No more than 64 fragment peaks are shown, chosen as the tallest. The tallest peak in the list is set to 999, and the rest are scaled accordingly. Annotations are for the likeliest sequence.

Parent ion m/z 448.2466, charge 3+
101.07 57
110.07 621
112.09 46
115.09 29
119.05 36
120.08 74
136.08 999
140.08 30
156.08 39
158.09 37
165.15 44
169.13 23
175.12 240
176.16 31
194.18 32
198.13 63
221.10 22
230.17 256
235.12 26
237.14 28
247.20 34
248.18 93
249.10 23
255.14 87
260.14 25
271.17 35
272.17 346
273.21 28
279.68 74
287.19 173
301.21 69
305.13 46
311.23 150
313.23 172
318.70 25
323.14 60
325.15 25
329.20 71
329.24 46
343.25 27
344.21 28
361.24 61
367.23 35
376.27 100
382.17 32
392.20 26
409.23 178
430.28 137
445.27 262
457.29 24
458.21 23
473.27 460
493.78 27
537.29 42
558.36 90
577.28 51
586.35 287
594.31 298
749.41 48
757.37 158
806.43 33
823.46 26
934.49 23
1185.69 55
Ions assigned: Q immonium 101.07 | H immonium 110.07 | R-NH3 immonium 112.09 | Y immonium 136.08 | y1-NH3 158.09 | y1 175.12 | whole tag 230.17 | internal HP 235.12 | y2-NH3 255.14 | y2 272.17 | b1 287.19 | internal GQH 323.14 | y3-NH3 392.20 | y3 409.23 | a2 445.27 | b2 473.27 | y4 537.29 | a3 558.36 | y5-NH3 577.28 | b3 586.35 | y5 594.31 | b4 749.41 | y6 757.37 | b5 806.43 | b6 934.49
Possible identities: {"[+229.1629]-GWLYGQHPR": "99%"}
Monoisotopic mass: 1341.7145 Da | Share of listed intensity explained: 72% | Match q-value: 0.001 | Organism: Nematostella vectensis

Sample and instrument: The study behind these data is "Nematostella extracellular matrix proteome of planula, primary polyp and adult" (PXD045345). The sample analysed here came from Nematostella vectensis. Sample details: material: decellularized mesoglea (extracellular matrix). Protease used: trypsin. Instrument | Q Exactive.